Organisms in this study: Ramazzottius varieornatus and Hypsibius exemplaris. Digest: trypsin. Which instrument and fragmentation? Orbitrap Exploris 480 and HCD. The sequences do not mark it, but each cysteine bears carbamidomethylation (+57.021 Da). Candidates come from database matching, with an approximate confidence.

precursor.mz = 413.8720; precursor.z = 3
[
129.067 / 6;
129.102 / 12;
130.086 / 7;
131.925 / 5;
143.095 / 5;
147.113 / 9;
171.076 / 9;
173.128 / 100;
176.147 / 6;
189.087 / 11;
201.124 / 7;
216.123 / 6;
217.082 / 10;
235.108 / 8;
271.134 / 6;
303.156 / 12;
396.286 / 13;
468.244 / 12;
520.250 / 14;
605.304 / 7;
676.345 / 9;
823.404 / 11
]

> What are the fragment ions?
147.113  y1 +K
468.244  y4 +SSF
605.304  y5 +H
303.156  y5 2+
676.345  y6 +A
823.404  y7 +F
520.250  y9 2+ +TD
201.124  b2 +SI
129.102  y1-H2O
130.086  y1-NH3
173.128  a2
189.087  int(TD-CO)
217.082  int(TD)
235.108  int(SF)

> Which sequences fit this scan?
1. SITDFAHSSFK (confidence 99%)